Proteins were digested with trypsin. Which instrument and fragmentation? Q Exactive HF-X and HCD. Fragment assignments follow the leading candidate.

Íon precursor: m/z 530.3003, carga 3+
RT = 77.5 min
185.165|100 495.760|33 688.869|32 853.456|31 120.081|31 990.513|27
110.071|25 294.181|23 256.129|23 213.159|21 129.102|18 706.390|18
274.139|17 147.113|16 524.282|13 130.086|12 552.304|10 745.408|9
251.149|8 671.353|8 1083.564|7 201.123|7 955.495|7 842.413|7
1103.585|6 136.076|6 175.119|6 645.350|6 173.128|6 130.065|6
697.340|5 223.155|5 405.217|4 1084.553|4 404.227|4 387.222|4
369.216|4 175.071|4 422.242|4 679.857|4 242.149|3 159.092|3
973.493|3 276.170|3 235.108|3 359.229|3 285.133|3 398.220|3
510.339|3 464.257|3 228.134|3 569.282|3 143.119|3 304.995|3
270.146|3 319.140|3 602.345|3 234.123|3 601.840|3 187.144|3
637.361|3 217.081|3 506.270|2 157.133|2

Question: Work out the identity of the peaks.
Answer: 147.113 y1, 294.181 y2, 422.242 y3, 706.390 y6, 853.456 y7, 990.513 y8, 495.760 y8(2+), 1103.585 y9, 552.304 y9(2+), 601.840 y10(2+), 645.350 y11(2+), 688.869 y12(2+), 745.408 y13(2+), 213.159 b2, 387.222 b4, 129.102 y1-H2O, 130.086 y1-NH3, 276.170 y2-H2O, 404.227 y3-H2O, 405.217 y3-NH3, 973.493 y8-NH3, 679.857 y12-H2O(2+), 369.216 b4-H2O, 185.165 a2, 359.229 a4, 173.128 internal-IS-CO, 175.071 internal-SS, 201.123 internal-IS, 223.155 internal-LH-CO, 228.134 internal-NL, 242.149 internal-LQ, 251.149 internal-LH, 256.129 internal-SSV-H2O, 274.139 internal-SSV, 285.133 internal-HF, 319.140 internal-FGN, 398.220 internal-LHF, 110.071 imm. H, 120.081 imm. F, 602.345 y10(2+)+i

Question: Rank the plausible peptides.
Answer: VISSVLHFGNLQFK
Match probability: 99%